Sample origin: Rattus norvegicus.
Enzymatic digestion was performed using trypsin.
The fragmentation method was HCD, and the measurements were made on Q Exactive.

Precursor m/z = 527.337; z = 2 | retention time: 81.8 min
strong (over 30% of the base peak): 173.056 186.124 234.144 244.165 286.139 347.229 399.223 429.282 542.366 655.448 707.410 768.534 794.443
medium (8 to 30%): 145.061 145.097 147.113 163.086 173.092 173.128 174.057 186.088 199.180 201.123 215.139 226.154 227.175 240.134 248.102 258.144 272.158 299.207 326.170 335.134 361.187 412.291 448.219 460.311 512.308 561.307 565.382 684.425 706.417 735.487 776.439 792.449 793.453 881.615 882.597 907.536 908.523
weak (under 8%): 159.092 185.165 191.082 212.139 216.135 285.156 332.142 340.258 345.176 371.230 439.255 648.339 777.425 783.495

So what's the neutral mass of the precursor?
Computed: 1052.659 Da. Method: (m/z − 1.00728) × 2.

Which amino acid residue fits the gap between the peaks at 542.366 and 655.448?
Peak-to-peak difference 113.082; matches leucine or isoleucine (L/I), residue mass 113.084.

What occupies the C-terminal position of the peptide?
K, that is, lysine.

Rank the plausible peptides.
#1 (carb)-ELILLGKPK [0.90]

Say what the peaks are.
286.14	b2
173.06	b1
655.45	y6
542.37	y5
244.17	y2
186.12	internal GK
429.28	y4
399.22	b3
768.53	y7
145.06	a1
147.11	y1
199.18	internal LI-CO
227.18	internal LI
258.14	a2
299.21	internal LGK
226.15	y2-H2O
881.62	y8
412.29	internal LLGK
174.06	b1 M+1
512.31	b4
371.23	a3
340.26	internal LIL

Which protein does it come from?
Transcription factor A, mitochondrial (Tfam, Q91ZW1), residues 147 to 155.

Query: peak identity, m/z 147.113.
The ion observed at m/z 147.113 is y1. It represents the last residue (K), charge 1+.

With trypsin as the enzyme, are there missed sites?
Zero.